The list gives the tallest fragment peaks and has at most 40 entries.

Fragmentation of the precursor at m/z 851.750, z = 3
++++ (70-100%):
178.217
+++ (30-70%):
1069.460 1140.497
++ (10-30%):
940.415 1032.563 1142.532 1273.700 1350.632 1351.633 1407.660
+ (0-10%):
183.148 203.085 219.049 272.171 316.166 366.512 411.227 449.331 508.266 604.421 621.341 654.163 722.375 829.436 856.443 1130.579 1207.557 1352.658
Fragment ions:
ion	m/z
y3 +FWR	508.266
y7	940.415
y8 +E	1069.460
y9 +A	1140.497
y11 +PL	1350.632
y12 +G	1407.660
int PLAE	411.227
y11+i	1351.633
Best hit: QQK(+114.04)AYIATQGPLAESTEDFWR, fairly confident
Modifications: a diglycine remnant of ubiquitin on K3
Elemental formula: C113H169N31O37
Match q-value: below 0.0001
Source protein: Receptor-type tyrosine-protein phosphatase F (PTPRF, P10586)
Protein positions: 1705-1725
Protein's organism: Homo sapiens
Observed mass: 2552.228 Da

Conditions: Species sampled: Homo sapiens. The sample: strain: HEK293T; material: cells; genotype: mysterin RING finger mutant (H4014N) overexpression; extract: K-ε-GG ubiquitin remnant peptide enrichment. Peptides were generated by digestion with trypsin. Run on Orbitrap Fusion Lumos, fragmented with HCD.